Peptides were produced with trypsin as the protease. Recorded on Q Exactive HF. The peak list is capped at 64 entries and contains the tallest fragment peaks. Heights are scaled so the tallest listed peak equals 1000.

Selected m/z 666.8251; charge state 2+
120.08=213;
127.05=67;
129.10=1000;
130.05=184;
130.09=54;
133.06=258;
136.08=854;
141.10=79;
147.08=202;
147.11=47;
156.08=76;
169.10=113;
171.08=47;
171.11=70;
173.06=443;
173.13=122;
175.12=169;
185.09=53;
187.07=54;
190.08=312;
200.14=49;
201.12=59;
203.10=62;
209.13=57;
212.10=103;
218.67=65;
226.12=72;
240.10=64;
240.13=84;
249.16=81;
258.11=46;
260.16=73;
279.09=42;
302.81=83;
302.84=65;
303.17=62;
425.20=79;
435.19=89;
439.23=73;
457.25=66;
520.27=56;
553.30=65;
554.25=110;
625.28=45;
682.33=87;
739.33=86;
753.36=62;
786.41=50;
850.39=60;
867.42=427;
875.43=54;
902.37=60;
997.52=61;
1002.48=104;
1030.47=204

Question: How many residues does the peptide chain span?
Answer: 12 residues.

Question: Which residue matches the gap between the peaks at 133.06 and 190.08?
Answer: Gap of 57.02 observed, consistent with residue mass 57.02 for glycine (G).

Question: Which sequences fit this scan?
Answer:
1. KPPTEEANYLGN (near certain)

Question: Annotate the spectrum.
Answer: 133.06 y1, 136.08 imm. Y, 173.06 y2-NH3, 190.08 y2, 209.13 b2-NH3, 303.17 y3, 425.20 int PPTE, 553.30 b5, 554.25 int PPTEE, 625.28 int PPTEEA, 682.33 b6, 850.39 b8-NH3, 867.42 b8, 1030.47 b9

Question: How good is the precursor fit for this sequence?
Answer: That is an error of -0.1 ppm, since the calculated m/z is 666.8251.

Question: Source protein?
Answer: Putative transcription factor kapC (kapC, Q4WA21, Aspergillus fumigatus), residues 235 to 246; it is shared, with other genes numbering 7.

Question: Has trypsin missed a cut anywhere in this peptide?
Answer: There are none.

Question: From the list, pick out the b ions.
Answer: b5, b6, b8 and b9.